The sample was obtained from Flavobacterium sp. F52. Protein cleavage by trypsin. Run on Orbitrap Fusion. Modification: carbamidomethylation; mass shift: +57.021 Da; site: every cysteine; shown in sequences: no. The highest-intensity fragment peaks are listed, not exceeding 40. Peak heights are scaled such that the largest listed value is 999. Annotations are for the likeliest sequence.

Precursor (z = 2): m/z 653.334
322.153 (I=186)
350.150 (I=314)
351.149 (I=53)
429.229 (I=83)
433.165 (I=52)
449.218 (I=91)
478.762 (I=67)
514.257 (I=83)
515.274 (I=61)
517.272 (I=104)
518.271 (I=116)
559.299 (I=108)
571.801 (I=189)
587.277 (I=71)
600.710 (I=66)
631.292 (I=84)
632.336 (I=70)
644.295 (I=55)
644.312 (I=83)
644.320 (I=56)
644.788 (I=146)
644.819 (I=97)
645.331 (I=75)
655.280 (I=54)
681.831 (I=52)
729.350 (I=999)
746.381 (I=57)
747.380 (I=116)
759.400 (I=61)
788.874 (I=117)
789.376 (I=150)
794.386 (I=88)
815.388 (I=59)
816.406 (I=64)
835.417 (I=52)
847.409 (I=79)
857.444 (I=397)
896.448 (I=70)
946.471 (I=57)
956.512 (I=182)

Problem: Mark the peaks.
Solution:
y4: 517.272
y6: 729.350
y7: 857.444
y7++: 429.229
y8: 956.512
y8++: 478.762
y9++: 571.801
b2: 350.150
b3: 449.218
b4-H2O: 559.299
a2: 322.153
prec-H2O++: 644.320
prec-NH3++: 644.819

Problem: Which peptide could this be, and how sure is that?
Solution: YWVKPDVENR
Probability: 99%

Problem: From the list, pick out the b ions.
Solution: b2 and b3.

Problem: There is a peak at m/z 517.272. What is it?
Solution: The peak at m/z 517.272 is y4: the last 4 residues (VENR), charge 1+.